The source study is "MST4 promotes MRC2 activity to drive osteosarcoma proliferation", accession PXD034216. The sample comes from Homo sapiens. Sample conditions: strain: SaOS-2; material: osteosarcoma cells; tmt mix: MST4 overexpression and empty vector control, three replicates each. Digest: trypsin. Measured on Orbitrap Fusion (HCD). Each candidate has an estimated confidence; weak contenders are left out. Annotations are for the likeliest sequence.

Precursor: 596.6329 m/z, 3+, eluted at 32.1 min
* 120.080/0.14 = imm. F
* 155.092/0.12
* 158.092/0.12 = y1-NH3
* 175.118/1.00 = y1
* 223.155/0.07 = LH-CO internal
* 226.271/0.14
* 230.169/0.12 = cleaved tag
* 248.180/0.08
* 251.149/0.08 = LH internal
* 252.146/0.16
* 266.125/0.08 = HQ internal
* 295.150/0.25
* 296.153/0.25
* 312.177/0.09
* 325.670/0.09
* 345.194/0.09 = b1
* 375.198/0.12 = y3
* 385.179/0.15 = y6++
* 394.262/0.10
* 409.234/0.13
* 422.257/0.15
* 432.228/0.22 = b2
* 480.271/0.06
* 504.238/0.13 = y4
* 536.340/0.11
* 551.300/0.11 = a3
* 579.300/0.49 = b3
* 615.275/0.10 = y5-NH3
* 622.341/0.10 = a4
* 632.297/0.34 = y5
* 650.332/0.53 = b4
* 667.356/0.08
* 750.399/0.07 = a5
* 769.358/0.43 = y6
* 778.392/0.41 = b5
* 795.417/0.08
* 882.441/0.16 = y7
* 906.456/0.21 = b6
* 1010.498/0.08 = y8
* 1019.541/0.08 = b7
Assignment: [+229.1629]-DSFAQQLHQEAER
Confidence: 0.99
Modified residues: a TMT 6/10/11-plex tag on the N-terminus; Elemental formula: C73[13C]4H119N22[15N]O26; Calculated mass: 1786.8801 Da; Share of listed intensity explained: 74%; Backbone bonds with an ion: 11 of 12; From protein: Protein FAM83H (FAM83H, Q6ZRV2); Protein's organism: Homo sapiens; Order not shown by the fragments: A11-E12